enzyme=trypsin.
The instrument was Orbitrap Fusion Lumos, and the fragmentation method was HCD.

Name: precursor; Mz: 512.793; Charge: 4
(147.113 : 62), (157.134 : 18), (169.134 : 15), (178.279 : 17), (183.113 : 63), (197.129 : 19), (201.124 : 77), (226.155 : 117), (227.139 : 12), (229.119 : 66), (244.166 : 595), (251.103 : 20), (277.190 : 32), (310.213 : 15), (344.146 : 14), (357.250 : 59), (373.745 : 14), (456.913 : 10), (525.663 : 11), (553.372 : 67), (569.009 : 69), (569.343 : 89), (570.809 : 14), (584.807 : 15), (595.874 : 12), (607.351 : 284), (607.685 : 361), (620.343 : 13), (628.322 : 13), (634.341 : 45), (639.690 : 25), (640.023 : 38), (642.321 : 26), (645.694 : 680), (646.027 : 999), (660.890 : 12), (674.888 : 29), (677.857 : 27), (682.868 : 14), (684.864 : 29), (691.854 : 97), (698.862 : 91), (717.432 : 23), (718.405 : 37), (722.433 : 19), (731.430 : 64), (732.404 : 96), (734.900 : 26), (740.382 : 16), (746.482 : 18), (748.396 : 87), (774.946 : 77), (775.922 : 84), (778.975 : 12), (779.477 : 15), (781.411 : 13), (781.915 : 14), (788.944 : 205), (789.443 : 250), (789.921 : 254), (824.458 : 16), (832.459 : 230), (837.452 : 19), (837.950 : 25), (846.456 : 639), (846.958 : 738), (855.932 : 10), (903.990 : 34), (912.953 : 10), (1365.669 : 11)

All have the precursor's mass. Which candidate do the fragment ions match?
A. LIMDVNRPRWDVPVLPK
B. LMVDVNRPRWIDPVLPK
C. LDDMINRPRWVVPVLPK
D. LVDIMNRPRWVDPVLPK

C, peptide LDDMINRPRWVVPVLPK. Compare the matched b and y ions: 9 for A, 9 for B, 14 for C and 8 for D.

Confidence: 0.99
Marked peaks: 147.113: y1 +K; 244.166: y2 +P; 357.250: y3 +L; 553.372: y5 +PV; 277.190: y5 2+; 595.874: y10 2+; 569.009: y14 3+; 607.351: y15 3+ +D; 645.694: y16 3+ +D; 229.119: b2 +LD; 344.146: b3 +D; 698.862: b11 2+; 748.396: b12 2+ +V; 846.456: b14 2+ +PV; 226.155: y2-H2O; 227.139: y2-NH3; 722.433: y12-NH3 2+; 778.975: y13-NH3 2+; 837.452: b14-H2O 2+; 837.950: b14-NH3 2+; 201.124: a2; 310.213: PVL internal; 569.343: y14 3+ 13C; 607.685: y15 3+ 13C; 646.027: y16 3+ 13C; 779.477: y13-NH3 2+ 13C; 846.958: b14 2+ 13C